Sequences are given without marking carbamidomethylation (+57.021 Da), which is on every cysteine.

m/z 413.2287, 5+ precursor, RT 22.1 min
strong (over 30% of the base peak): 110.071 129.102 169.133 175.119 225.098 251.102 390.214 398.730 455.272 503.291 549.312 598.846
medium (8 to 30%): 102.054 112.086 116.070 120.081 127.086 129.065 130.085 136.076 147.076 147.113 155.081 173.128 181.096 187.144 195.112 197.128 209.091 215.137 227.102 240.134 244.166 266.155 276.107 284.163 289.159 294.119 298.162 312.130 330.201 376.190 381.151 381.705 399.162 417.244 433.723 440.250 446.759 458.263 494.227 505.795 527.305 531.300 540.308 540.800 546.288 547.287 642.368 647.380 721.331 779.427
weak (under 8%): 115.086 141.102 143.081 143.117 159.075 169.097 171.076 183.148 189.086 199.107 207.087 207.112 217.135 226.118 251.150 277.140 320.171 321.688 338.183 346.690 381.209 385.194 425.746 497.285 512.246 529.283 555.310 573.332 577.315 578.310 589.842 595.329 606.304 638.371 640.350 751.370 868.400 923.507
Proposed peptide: SSHSIKEPVSTLHRLSQR
Confidence in the match: 99%
Chemical formula: C87H148N30O28
Precursor mass error: -0.4 ppm
Peak identities: 549.312 = y9²⁺ | 110.071 = H immonium | 398.730 = y6²⁺ | 175.119 = y1 | 169.133 = int PV-CO | 455.272 = y7²⁺ | 598.846 = y10²⁺ | 390.214 = y3 | 225.098 = int SH | 503.291 = y4 | 381.151 = b4-H2O | 399.162 = b4 | 505.795 = y8²⁺ | 312.130 = b3 | 642.368 = y5-NH3 | 540.800 = y9-NH3²⁺ | 779.427 = y6-NH3 | 647.380 = y11²⁺ | 294.119 = b3-H2O | 209.091 = int EP-H2O | 540.308 = y9-H2O²⁺ | 147.076 = a2 | 187.144 = int TL-CO | 266.155 = y6³⁺ | 197.128 = int PV | 330.201 = y5²⁺ | 433.723 = b8²⁺ | 227.102 = int EP | 458.263 = int SIKE | 215.137 = int TL | 112.086 = R-NH3 immonium | 376.190 = b7-H2O²⁺ | 446.759 = y7-NH3²⁺ | 102.054 = E immonium | 207.087 = int SH-H2O | 385.194 = b7²⁺ | 338.183 = int HSI | 512.246 = b5 | 497.285 = y8-NH3²⁺ | 589.842 = y10-H2O²⁺ | 189.086 = int ST | 199.107 = int EP-CO | 251.150 = int LH | 320.171 = int HSI-H2O | 638.371 = y11-H2O²⁺ | 751.370 = b7-H2O | 171.076 = int ST-H2O | 321.688 = y5-NH3²⁺

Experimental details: Recorded for this sample: run type: standard. Precursor fragmentation: HCD. Origin: chemical peptide synthesis.